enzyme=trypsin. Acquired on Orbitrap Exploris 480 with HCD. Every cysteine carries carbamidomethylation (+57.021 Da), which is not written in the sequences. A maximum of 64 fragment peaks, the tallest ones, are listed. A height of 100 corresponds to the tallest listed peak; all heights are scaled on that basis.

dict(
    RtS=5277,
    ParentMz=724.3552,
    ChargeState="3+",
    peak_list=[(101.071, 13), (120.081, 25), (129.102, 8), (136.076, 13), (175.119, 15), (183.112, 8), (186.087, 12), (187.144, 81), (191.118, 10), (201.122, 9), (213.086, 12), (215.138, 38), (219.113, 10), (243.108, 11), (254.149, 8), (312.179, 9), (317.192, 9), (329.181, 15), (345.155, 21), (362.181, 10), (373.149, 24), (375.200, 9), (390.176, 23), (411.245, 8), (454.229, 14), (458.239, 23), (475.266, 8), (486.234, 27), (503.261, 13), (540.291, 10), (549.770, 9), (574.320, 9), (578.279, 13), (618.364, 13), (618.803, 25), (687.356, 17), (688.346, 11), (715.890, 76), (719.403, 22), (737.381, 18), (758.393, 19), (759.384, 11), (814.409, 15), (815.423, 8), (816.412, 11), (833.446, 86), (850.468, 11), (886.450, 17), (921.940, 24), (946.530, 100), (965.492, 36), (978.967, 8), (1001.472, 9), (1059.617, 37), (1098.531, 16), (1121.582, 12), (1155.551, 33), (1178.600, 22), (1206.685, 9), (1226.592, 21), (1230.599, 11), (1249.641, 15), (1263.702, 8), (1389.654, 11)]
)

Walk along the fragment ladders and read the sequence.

The 3+ precursor ion, m/z 724.3552, has neutral mass 2170.044 Da.

y-ion ladder, read starting at the C-terminus, from H2O plus a proton (19.018):
y1 175.119: +156.101 = R
y2 312.179: +137.060 = H
y3 411.245: +99.066 = V
y4 540.291: +129.046 = E
y5 687.356: +147.065 = F
y6 758.393: +71.037 = A
y(n) 886.450: +128.057 = a gap that could be Q, or A + G
y(n) 1001.472: +115.022 = D
y(n) 1098.531: +97.059 = P
y(n) 1155.551: +57.020 = G
y(n) 1226.592: +71.041 = A
y(n) 1389.654: +163.062 = Y
From: last y ion; to: whole peptide (MH+); difference: 781.40 = a gap of unknown composition

b series, N-terminal end first, starting from the mass of a proton (1.007):
b2 215.138: +214.131 = a gap that could be L/I + T
b3 329.181: +114.043 = N

Joining the ladders at b 329.181 and y 1389.654: 453.22 = a gap of unknown composition

These singly charged ions give only part of the sequence: [214.131 Da]N[453.22 Da]YAGPD[128.057 Da]AFEVHR.

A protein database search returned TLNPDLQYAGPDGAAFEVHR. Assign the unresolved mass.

- TL: calculated 214.132, observed 214.131
- PDLQ: calculated 453.222, observed 453.22
- GA: calculated 128.059, observed 128.057
Peptide mass: 2170.044 Da (calculated).

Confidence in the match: 0.99
Assigned peaks: 187.14 = a2; 215.14 = b2; 1155.55 = y11; 120.08 = F immonium; 921.94 = y17++; 1226.59 = y12; 758.39 = y6; 687.36 = y5; 886.45 = y8; 1098.53 = y10; 175.12 = y1; 329.18 = b3; 454.23 = int. PDLQ; 578.28 = y11++; 101.07 = Q immonium; 136.08 = Y immonium; 1389.65 = y13; 540.29 = y4; 549.77 = y10++; 312.18 = y2; 1001.47 = y9; 978.97 = y18++; 411.25 = y3
Likely also present: QGGFIINTTSIAAR (2+, m/z 724.90): 186.09 = b2; 243.11 = b3; 317.19 = y3; 390.18 = b4; 503.26 = b5; 719.40 = y7; 833.45 = y8; 946.53 = y9; 1059.62 = y10; 1206.69 = y11; 1263.70 = y12